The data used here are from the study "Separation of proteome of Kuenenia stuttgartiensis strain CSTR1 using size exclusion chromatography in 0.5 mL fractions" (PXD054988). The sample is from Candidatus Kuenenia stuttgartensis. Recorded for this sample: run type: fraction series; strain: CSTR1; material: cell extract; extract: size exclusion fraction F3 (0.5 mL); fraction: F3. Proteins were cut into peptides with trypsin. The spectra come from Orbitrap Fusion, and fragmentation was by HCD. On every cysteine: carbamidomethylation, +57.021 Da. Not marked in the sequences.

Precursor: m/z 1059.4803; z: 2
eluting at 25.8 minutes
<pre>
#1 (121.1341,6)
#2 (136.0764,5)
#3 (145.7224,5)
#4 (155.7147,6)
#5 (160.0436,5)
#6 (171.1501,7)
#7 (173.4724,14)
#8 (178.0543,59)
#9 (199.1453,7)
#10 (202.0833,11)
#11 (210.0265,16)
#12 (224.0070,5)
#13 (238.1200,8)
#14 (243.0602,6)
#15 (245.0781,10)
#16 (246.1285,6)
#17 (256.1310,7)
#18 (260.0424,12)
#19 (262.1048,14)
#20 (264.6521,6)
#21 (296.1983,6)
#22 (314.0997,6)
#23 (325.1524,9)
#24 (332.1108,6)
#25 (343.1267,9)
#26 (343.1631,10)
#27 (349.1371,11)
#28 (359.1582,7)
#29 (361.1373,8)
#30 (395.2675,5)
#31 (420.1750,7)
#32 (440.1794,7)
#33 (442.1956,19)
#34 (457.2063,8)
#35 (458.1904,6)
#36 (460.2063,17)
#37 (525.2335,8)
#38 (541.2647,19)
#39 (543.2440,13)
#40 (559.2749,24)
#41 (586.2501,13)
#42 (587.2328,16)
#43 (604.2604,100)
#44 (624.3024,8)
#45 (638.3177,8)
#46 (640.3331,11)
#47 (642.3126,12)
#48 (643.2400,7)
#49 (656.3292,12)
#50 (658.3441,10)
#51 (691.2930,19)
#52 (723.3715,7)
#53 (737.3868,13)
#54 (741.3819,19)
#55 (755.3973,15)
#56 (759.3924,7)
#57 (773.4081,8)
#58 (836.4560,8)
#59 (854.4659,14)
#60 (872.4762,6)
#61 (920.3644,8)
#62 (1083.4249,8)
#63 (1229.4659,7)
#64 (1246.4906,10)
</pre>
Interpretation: VVSGDTVTIYYNDSPSASNE, probability 0.99
Modifications: none | Formula: C90H136N22O37 | Calculated monoisotopic mass: 2116.9437 Da | Share of listed intensity explained: 54% | Bonds covered: 12 of 19 | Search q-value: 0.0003 | From protein: S-layer protein (KsCSTR_09970, A0A6G7GLF5) | Protein positions: 992-1011 | Taxon: Kuenenia stuttgartiensis | Observed mass: 2116.946 Da | Order not fixed by the main ion series: S3-T6, N12-D13, P15-S16, N19-E20
Interpreted peaks: 262.10 y2, 349.14 y3, 420.18 y4, 604.26 y6, 691.29 y7, 920.36 y9, 1083.42 y10, 1246.49 y11, 199.15 b2, 559.27 b6, 658.34 b7, 759.39 b8, 872.48 b9, 245.08 y2-NH3, 332.11 y3-NH3, 586.25 y6-H2O, 587.23 y6-NH3, 1229.47 y11-NH3, 541.26 b6-H2O, 640.33 b7-H2O, 741.38 b8-H2O, 854.47 b9-H2O, 171.15 a2, 202.08 int SN, 238.12 int PSA-H2O, 256.13 int PSA, 343.16 int SPSA, 359.16 int VSGD, 361.14 int SGDT, 457.21 int PSASN, 136.08 immonium Y